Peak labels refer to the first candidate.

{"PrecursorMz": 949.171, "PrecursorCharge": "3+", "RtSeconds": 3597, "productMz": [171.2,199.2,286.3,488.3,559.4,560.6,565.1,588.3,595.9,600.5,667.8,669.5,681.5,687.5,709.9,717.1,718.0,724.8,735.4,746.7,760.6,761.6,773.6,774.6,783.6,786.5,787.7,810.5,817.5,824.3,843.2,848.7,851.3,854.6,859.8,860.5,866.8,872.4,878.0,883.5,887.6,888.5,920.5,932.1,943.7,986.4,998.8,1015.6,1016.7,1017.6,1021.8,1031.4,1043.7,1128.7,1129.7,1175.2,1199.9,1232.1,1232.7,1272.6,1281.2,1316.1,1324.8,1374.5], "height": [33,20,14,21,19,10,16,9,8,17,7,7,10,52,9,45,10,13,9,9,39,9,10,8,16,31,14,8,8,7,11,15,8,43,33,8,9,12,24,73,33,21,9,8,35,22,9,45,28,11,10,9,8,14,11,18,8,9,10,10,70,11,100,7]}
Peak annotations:
a2	171.2
b2	199.2
b3	286.3
y5	488.3
y6	559.4
b10^2+ or y11^2+	565.1
y12^2+	600.5
y7-H2O	669.5
y7	687.5
y22^3+	783.6
y8	786.5
y8 13C	787.7
b15^2+	824.3
y24^3+	854.6
y17^2+ or b16^2+	859.8
y25^3+	883.5
y9	887.6
y9 13C	888.5
y19^2+	986.4
y10	1015.6
y10 13C	1016.7
b19-H2O^2+	1021.8
b9	1031.4
y11	1128.7
y11 13C	1129.7
y23^2+	1232.1
Peptide: VVSPDTFERPIYAGNAIQTVQAGAGKR
Est. probability: 0.99
Modified residues: none; Calculated mass: 2844.4882 Da; Cleavages seen: 14 of 26; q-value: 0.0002; From protein: Electron transfer flavoprotein subunit alpha (Mchl_1823, B7KV15); Measured neutral mass: 2844.491 Da; Stretches of unproven order: T6-E8, P10-N15, G23-R27

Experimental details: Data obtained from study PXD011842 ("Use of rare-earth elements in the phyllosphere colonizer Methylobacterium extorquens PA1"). Species: Methylorubrum extorquens PA1. The sample: strain: PA1; material: bacterial cells. The sample was digested using trypsin. Tandem mass spectra were obtained on Orbitrap Fusion by means of HCD fragmentation. Low-resolution MS/MS; allow 0.5 m/z on fragment masses.